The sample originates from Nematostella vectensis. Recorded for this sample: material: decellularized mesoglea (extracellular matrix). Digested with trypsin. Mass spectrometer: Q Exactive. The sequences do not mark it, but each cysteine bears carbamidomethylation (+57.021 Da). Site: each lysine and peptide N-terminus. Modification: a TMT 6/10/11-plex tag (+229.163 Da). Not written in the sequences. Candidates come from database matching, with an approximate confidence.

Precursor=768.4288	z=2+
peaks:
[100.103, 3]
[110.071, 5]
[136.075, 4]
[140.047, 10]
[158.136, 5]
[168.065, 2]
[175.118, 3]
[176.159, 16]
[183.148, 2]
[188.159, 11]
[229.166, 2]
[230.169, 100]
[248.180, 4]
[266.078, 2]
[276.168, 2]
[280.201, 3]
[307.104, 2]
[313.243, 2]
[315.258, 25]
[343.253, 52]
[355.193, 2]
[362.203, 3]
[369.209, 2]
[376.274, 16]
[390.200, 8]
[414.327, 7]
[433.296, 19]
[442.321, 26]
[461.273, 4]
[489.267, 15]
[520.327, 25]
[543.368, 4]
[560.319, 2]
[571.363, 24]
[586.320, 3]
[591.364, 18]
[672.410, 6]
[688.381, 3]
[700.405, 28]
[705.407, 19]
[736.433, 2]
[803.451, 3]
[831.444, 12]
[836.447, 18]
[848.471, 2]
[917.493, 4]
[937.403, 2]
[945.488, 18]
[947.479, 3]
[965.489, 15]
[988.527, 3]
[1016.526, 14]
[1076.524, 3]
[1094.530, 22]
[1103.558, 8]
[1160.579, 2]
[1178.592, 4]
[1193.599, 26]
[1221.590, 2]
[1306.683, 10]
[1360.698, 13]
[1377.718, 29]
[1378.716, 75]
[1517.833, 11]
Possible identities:
* LVEEMNASGK	0.99
Elemental formula: C60[13C]8H116N14[15N]2O21S | Calculated monoisotopic mass: 1534.8431 Da | Mass error: -0.0 ppm | Backbone bonds with an ion: 9 of 9 | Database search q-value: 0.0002 | Source protein: FACT complex subunit (NEMVEDRAFT_v1g247576, A7SV15) | Protein positions: 130-139 | Order not fixed by the main ion series: none
Marked peaks:
- intact tag, 230.17
- a1, 315.26
- b1, 343.25
- y1, 376.27
- a2, 414.33
- y2, 433.30
- b2, 442.32
- y3, 520.33
- a3, 543.37
- b3, 571.36
- y4, 591.36
- a4, 672.41
- y5-NH3, 688.38
- b4, 700.41
- y5, 705.41
- a5, 803.45
- b5, 831.44
- y6, 836.45
- a6, 917.49
- b6, 945.49
- y7-H2O, 947.48
- y7, 965.49
- a7, 988.53
- b7, 1016.53
- y8-H2O, 1076.52
- y8, 1094.53
- b8, 1103.56
- b9, 1160.58
- y9, 1193.60